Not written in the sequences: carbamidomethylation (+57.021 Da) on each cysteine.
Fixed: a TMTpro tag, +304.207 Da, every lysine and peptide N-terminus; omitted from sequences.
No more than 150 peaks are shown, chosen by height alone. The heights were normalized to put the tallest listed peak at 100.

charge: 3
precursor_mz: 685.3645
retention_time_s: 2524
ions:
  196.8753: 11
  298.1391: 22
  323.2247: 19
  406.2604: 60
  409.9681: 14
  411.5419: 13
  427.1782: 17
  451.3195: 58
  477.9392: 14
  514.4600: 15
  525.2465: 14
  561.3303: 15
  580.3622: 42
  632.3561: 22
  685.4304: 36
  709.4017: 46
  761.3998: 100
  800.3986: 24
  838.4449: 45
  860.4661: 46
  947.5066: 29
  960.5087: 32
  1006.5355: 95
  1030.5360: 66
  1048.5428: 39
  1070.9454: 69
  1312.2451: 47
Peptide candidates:
1. TPEEVSTPAEEEK, probability 99%
Molecular formula: C76[13C]14H146N16[15N]4O33
Theoretical neutral mass: 2053.0712 Da
Error: +0.2 ppm
Intensity explained: 68%
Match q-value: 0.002
Protein match: Ankyrin-2 (ANK2, Q01484)
Protein's organism: Homo sapiens
Fragment ions: 298.1391 -> internal-PAE; 406.2604 -> b1; 427.1782 -> internal-PAEE; 451.3195 -> y1; 580.3622 -> y2; 632.3561 -> b3; 709.4017 -> y3; 761.3998 -> b4; 838.4449 -> y4; 860.4661 -> b5; 947.5066 -> b6; 1006.5355 -> y6; 1030.5360 -> b7-H2O; 1048.5428 -> b7

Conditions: Biological source: Homo sapiens. Digested with trypsin. Instrument of acquisition: Q Exactive.